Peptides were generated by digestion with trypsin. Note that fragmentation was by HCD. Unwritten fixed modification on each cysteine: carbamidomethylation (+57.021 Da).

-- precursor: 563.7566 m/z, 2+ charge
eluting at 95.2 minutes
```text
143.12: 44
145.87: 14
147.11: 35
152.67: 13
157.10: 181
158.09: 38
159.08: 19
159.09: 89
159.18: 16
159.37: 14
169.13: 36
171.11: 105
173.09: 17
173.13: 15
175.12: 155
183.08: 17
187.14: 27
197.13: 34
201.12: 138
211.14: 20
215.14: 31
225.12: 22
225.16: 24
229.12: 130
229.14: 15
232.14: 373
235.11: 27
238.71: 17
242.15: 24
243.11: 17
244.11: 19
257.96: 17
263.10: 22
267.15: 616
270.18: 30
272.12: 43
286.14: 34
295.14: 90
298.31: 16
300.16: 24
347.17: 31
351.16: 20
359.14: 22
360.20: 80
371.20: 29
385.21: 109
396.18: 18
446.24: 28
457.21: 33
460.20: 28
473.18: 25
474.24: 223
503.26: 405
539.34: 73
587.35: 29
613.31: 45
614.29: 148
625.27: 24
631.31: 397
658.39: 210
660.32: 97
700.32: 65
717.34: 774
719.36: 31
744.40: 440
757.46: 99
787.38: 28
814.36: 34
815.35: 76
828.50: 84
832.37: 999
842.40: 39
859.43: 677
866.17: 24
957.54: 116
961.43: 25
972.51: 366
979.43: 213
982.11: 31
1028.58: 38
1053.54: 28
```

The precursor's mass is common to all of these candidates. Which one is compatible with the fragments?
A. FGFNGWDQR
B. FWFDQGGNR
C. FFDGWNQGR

FFDGWNQGR (C). Series b and y, matched ions: 2 for A, 2 for B and 9 for C.

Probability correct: 99%
Fragment ions:
ion	m/z
y7	832.37
y6	717.34
a2	267.15
y2	232.14
y4	474.24
y8	979.43
y1	175.12
y5	660.32
b2	295.14
imm W	159.09
y3	360.20
y6-NH3	700.32
y1-NH3	158.09
y7-H2O	814.36
y4-NH3	457.21
int. FD-CO	235.11
y8-H2O	961.43
int. DGWN	473.18
int. FD	263.10
int. NQ	243.11